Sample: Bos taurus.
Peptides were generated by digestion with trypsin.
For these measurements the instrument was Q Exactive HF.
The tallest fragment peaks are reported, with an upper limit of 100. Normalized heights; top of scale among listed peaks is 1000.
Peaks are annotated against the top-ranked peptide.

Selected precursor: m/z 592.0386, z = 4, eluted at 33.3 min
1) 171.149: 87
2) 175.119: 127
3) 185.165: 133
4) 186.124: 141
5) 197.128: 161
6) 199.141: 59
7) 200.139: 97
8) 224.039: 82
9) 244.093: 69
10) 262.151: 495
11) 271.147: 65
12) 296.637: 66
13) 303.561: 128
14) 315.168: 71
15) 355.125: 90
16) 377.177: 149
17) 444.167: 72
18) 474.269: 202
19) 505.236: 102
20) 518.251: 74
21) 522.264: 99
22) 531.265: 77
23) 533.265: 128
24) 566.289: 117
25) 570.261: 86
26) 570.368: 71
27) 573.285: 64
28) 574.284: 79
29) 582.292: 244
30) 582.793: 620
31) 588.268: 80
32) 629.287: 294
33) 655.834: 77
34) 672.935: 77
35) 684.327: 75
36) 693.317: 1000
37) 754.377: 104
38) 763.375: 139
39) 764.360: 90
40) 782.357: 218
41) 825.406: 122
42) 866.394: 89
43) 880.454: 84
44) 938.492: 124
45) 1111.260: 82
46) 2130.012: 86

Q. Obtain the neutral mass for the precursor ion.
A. (m/z − 1.00728) × 4 = 2364.125 Da.

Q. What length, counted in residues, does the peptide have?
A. A total of 22 residues.

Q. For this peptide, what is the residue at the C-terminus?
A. R, that is, arginine.

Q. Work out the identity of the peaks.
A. y_1 +R 175.119 | y_2 +S 262.151 | y_3 +D 377.177 | y_4 +Q 505.236 | y_5 2+ +S 296.637 | y_6 +T 693.317 | y_19 3+ 684.327 | b_2 +GK 186.124 | b_3 +E 315.168 | b_7 629.287 | b_9 +PV 825.406 | b_10 +I 938.492 | b_13 2+ +KDE 655.834 | b_15 2+ +NT 763.375 | b_12-NH3 2+ 582.793 | b_15-H2O 2+ 754.377 | internal-PV 197.128 | internal-EN 244.093

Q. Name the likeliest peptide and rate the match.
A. GKEDAGAPVIKDENTFTSQDSR (99%)

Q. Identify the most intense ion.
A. That's y_6 at m/z 693.317, in other words the last 6 residues (TSQDSR), charge 1+.

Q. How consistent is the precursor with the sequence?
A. Error +2.5 ppm vs. calculated m/z 592.0371.

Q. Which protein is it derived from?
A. DIS3-like exonuclease 2 (DIS3L2, E1B7R0), residues 201 to 222.